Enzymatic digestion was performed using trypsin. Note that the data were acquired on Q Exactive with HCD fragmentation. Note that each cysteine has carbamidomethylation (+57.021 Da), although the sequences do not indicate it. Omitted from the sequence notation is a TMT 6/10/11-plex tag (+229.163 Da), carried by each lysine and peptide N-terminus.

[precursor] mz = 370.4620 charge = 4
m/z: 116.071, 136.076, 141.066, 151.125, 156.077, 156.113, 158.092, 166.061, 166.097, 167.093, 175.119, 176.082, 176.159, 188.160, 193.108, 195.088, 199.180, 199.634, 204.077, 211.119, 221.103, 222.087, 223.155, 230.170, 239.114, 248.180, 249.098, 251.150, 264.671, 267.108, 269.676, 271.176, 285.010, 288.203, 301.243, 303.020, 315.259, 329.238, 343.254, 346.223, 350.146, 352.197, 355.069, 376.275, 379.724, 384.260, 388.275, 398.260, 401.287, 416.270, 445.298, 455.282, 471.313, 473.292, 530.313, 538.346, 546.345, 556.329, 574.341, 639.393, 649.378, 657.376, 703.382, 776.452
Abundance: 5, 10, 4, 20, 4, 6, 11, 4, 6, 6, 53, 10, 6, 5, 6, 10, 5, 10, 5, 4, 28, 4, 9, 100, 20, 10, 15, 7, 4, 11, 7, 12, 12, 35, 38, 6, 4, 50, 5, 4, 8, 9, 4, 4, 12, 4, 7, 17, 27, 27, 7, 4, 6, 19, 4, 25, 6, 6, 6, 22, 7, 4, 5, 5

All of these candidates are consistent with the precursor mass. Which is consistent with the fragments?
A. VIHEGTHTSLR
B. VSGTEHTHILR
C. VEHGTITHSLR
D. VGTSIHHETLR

B, sequence VSGTEHTHILR. b and y ions that find a matching peak: 3 for A, 12 for B, 3 for C and 4 for D.

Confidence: secure, 99%
Fragment ions: 175.119 y_1; 288.203 y_2; 401.287 y_3; 538.346 y_4; 269.676 y_4++; 639.393 y_5; 776.452 y_6; 329.238 b_1; 416.270 b_2; 473.292 b_3; 574.341 b_4; 703.382 b_5; 158.092 y_1-NH3; 271.176 y_2-NH3; 384.260 y_3-NH3; 379.724 y_6-H2O++; 398.260 b_2-H2O; 455.282 b_3-H2O; 556.329 b_4-H2O; 301.243 a_1; 388.275 a_2; 445.298 a_3; 546.345 a_4; 211.119 internal-HT-CO; 221.103 internal-HT-H2O; 223.155 internal-HI-CO; 239.114 internal-HT; 249.098 internal-EH-H2O; 251.150 internal-HI; 267.108 internal-EH; 352.197 internal-THI; 230.170 whole tag